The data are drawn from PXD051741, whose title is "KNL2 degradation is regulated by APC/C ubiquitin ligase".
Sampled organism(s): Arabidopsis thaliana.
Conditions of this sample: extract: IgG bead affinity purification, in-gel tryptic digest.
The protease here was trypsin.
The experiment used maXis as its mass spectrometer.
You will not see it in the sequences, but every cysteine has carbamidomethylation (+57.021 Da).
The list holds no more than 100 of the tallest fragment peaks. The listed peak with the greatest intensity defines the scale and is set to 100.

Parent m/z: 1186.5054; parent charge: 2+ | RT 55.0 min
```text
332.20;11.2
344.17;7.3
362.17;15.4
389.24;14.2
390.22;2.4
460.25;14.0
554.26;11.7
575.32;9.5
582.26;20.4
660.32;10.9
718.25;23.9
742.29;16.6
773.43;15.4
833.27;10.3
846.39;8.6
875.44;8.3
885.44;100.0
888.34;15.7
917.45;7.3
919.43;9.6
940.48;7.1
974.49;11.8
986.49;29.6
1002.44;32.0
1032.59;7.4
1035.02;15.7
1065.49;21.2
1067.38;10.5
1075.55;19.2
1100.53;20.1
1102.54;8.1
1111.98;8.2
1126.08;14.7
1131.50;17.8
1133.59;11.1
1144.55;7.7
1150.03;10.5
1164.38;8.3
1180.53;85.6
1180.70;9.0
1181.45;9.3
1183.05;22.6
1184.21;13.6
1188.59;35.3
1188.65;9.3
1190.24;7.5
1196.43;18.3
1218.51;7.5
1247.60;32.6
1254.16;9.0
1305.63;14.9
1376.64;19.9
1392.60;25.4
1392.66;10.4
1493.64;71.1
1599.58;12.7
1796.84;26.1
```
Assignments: 389.24 is y3, 575.32 is y4, 773.43 is y6, 974.49 is y8, 1075.55 is y9, 1305.63 is y11, 1392.66 is y12, 718.25 is b7, 833.27 is b8, 1067.38 is b10, 1196.43 is b11, 1599.58 is b15
Likeliest peptide: SDADDDVDFSETTSNPTWLEK
Reliability: firm, 99%
Modifications: none | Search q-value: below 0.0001 | Order taken from the database: S1-V7, S14-N15, P16-T17, L19-K21